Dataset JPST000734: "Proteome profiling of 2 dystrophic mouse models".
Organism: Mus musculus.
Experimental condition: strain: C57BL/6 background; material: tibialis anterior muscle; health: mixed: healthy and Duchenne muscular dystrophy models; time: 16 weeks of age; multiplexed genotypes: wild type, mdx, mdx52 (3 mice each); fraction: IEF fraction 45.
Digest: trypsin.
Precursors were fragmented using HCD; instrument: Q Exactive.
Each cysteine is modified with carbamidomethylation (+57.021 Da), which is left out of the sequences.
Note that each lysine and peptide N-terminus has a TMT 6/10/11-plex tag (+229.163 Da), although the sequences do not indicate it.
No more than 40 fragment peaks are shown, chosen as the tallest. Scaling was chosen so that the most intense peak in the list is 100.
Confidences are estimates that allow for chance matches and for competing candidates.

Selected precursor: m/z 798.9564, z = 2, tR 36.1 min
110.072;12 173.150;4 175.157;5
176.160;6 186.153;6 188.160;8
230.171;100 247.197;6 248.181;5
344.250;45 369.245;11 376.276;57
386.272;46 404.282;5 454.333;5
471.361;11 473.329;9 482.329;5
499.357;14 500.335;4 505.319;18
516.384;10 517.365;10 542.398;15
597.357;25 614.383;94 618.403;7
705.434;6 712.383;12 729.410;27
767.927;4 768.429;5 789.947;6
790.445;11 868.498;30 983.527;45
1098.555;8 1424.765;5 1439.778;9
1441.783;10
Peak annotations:
376.276: y1
505.319: y2
618.403: y3
705.434: y4
868.498: y5
983.527: y6
1098.555: y7
386.272: b1
499.357: b2
614.383: b3
729.410: b4
482.329: b2-NH3
597.357: b3-NH3
712.383: b4-NH3
471.361: a2
789.947: precursor-H2O++
790.445: precursor-NH3++
230.171: intact tag
Likeliest peptide: RLN(+0.98)DYSIEK (prob. 99%)
Mass error: +3.6 ppm | Matched intensity: 72% | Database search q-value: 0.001 | Source protein: Titin (Ttn, A2ASS6) | Taxon: Mus musculus | Measured neutral mass: 1595.898 Da | Residues whose order the peaks leave open: none